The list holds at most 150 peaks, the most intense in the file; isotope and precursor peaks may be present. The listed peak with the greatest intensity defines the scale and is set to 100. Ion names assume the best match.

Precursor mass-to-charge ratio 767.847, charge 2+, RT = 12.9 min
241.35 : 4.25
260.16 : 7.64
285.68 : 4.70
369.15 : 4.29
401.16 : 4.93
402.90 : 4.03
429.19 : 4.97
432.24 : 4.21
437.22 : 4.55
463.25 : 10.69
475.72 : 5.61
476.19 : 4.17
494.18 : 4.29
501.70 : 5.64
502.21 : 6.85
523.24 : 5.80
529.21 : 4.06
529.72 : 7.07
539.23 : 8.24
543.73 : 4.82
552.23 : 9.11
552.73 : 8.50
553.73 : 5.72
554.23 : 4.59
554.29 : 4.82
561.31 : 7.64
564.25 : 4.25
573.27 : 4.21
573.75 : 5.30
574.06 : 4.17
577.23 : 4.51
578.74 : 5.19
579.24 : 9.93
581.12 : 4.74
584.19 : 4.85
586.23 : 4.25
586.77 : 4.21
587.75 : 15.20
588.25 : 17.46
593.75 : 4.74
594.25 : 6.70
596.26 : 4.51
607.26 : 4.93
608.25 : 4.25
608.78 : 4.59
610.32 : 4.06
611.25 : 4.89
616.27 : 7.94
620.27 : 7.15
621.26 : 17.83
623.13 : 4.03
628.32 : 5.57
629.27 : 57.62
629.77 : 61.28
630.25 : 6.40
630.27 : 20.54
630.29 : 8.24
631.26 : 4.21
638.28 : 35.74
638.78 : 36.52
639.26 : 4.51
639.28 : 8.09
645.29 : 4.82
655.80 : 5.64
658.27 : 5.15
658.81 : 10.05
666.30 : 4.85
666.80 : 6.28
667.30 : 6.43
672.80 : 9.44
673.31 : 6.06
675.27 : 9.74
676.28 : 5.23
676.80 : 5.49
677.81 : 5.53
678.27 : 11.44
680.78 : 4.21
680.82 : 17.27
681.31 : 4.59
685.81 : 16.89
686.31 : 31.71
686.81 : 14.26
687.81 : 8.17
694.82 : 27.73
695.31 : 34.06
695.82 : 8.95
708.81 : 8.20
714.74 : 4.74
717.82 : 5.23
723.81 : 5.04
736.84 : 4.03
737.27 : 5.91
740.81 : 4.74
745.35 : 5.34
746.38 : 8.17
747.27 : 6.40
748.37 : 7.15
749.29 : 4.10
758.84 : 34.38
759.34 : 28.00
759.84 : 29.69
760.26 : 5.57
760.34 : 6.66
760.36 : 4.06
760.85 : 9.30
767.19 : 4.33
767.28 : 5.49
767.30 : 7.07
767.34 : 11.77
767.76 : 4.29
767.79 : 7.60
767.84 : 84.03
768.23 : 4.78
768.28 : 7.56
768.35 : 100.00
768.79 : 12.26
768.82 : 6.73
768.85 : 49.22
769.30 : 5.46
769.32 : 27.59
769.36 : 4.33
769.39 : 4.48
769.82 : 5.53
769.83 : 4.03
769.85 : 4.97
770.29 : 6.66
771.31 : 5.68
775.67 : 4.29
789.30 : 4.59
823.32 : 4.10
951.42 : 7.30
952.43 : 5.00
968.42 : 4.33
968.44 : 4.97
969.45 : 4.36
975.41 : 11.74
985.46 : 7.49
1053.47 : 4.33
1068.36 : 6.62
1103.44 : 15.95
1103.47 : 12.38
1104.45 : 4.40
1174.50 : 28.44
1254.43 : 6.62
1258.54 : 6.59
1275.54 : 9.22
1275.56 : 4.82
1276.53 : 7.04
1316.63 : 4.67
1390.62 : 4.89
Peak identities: 260.16 y2, 432.24 y4, 746.38 y6, 401.16 b4, 675.27 b6, 975.41 b8, 1103.47 b9, 552.23 b9²⁺, 1174.50 b10, 587.75 b10²⁺, 1275.56 b11, 638.28 b11²⁺, 694.82 b12²⁺, 708.81 y12-NH3²⁺, 771.31 b7-H2O, 543.73 b9-NH3²⁺, 578.74 b10-H2O²⁺, 579.24 b10-NH3²⁺, 1258.54 b11-NH3, 629.27 b11-H2O²⁺, 629.77 b11-NH3²⁺, 685.81 b12-H2O²⁺, 686.31 b12-NH3²⁺, 758.84 p-H2O²⁺, 429.19 internal NWQ, 552.73 b9²⁺ isotope, 588.25 b10²⁺ isotope, 630.27 b11-NH3²⁺ isotope, 638.78 b11²⁺ isotope, 639.28 b11²⁺ 2nd isotope, 676.28 b6 isotope, 695.31 b12²⁺ isotope, 695.82 b12²⁺ 2nd isotope, 759.34 p-H2O²⁺ isotope, 759.84 p-H2O²⁺ 2nd isotope, 760.34 p-H2O²⁺ 3rd isotope
Match: TPSDHHNWQATLQ
Match confidence: confident, 99%
Elemental formula: C66H95N21O22 | Monoisotopic mass: 1533.6961 Da | Intensity explained: 40% | Cleavages seen: 8 of 12 | Observed mass: 1533.679 Da | Cleavage: one end was not made by the enzyme

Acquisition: Sample details: organism: Macaca fascicularis; material: sperm. Digestion: trypsin. Data acquired on timsTOF Pro.